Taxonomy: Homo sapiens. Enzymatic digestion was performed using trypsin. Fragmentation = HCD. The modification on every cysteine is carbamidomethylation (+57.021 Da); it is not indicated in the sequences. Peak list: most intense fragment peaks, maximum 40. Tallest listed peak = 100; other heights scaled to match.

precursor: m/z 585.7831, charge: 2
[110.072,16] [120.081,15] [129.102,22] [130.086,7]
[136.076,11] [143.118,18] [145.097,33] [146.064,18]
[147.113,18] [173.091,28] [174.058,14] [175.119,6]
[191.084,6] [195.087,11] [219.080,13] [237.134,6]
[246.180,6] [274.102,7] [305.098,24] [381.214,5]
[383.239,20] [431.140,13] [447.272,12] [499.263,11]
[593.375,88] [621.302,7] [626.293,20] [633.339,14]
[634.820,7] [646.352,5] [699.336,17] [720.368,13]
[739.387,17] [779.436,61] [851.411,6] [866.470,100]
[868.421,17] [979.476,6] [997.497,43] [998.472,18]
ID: (ac)-MMSGEPLHVK - 99%
Mods: acetylation on the N-terminus
Chemical formula: C50H83N13O15S2
Calculated monoisotopic mass: 1169.5573 Da
Mass error: -4.8 ppm
Matched intensity: 60%
Neutral mass: 1169.552 Da
Order taken from the database: G4-E5, P6-L7
Fragment ions: y8 866.470, y5 593.375, y7 779.436, b2 305.098, y1-H2O 129.102, y3 383.239, a1 146.064, y1 147.113, imm(H) 110.072, b1 174.058, MS internal 219.080, b4-H2O 431.140, PLHV internal 447.272, y9²⁺ 499.263, y1-NH3 130.086, SGE internal 274.102, y2 246.180, MS-CO internal 191.084, HV internal 237.134, y7-H2O²⁺ 381.214